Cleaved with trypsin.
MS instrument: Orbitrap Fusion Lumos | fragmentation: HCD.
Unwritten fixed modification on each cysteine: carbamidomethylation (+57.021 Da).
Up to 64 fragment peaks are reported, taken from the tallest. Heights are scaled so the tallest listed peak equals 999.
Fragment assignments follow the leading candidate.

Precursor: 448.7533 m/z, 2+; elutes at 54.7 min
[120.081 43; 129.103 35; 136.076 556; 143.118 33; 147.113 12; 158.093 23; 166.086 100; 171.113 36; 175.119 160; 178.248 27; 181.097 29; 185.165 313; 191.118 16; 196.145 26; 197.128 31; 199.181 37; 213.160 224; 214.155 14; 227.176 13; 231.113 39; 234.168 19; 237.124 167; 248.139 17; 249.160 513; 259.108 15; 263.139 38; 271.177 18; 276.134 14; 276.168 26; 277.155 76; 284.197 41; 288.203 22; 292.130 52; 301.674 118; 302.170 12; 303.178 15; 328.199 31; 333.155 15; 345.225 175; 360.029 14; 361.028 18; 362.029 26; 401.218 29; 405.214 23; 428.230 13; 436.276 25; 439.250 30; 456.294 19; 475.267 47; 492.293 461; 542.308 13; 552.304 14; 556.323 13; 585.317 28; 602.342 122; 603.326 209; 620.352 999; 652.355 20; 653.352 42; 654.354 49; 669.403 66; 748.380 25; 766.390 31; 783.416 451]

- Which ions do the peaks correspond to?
  175.119  y1
288.203  y2
345.225  y3
492.293  y4
620.352  y5
783.416  y6
277.155  b2
405.214  b3
158.093  y1-NH3
271.177  y2-NH3
328.199  y3-NH3
475.267  y4-NH3
603.326  y5-NH3
302.170  y5-NH3(2+)
766.390  y6-NH3
249.160  a2
143.118  GI-CO internal
171.113  GI internal
248.139  QF-CO internal
276.134  QF internal
292.130  YQ internal
333.155  QFG internal
120.081  immonium F
136.076  immonium Y

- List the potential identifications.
  LYQFGIR
Confidence: 0.99

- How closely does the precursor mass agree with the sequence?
  By calculation the m/z is 448.7531, which means an error of +0.5 ppm.

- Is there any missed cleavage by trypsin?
  Zero.

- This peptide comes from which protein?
  Agmatinase (Moth_1815, Q2RHH4), residues 171 to 177; number of other genes with the same peptide: 2.